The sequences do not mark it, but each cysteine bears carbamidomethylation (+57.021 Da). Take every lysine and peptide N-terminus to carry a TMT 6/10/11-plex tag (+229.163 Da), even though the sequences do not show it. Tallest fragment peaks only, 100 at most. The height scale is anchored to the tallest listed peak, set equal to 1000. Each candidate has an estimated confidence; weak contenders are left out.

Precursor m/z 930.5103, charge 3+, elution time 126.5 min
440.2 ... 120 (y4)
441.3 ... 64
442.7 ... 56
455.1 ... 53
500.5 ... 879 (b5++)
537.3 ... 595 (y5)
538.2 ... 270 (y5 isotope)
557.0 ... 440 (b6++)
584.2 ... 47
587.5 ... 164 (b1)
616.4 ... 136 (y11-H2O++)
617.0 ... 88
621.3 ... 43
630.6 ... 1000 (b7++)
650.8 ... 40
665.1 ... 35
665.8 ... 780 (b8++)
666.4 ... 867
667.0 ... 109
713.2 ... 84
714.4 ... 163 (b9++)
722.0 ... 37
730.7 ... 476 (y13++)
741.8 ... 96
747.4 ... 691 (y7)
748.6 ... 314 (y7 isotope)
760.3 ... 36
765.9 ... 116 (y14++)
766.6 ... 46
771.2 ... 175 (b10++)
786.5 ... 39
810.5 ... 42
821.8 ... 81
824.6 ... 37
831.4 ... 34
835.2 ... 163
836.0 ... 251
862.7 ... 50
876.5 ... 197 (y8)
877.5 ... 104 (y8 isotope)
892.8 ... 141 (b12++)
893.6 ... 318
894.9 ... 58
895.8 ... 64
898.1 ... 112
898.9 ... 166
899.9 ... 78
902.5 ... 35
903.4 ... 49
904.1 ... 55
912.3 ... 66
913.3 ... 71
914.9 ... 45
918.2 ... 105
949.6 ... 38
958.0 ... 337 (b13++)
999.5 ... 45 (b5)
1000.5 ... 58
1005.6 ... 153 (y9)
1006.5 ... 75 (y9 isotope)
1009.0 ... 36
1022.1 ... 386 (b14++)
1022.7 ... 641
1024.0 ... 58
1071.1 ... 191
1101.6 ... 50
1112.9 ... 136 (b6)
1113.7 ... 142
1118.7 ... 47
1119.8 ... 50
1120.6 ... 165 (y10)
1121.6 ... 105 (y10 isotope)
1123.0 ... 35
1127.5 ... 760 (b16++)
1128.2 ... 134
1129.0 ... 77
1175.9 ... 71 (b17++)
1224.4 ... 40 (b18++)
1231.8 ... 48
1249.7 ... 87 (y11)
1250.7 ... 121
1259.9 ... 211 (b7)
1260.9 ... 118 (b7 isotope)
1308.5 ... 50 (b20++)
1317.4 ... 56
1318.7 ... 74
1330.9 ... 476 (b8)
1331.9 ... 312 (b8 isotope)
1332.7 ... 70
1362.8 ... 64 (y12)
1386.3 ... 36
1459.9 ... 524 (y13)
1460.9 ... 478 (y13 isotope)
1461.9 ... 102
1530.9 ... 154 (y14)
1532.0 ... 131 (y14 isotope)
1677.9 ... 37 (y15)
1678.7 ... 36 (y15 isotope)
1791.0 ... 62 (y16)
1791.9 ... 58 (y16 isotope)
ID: KPAEDLFAPLEDEEPLPPPAR
Reliability: 0.99
Other contenders: none
Elemental formula: C122[13C]8H203N27[15N]2O38
Calculated mass: 2788.5053 Da
Intensity explained: 68%
Bonds covered: 15 of 20
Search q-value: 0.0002
Protein's organism: Paratrimastix pyriformis
Precursor neutral mass: 2788.509 Da
Stretches of unproven order: P2-D5, P15-L16, P19-A20

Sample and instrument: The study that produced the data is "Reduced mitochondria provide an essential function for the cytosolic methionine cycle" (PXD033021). The sample material stems from Paratrimastix pyriformis. Recorded for this sample: material: cells; tmt channels: differential centrifugation subcellular fractions (LOPIT). Proteolysis was carried out with trypsin. Spectra from Orbitrap Fusion, fragmentation method CID. Fragment tolerance: 0.5 m/z.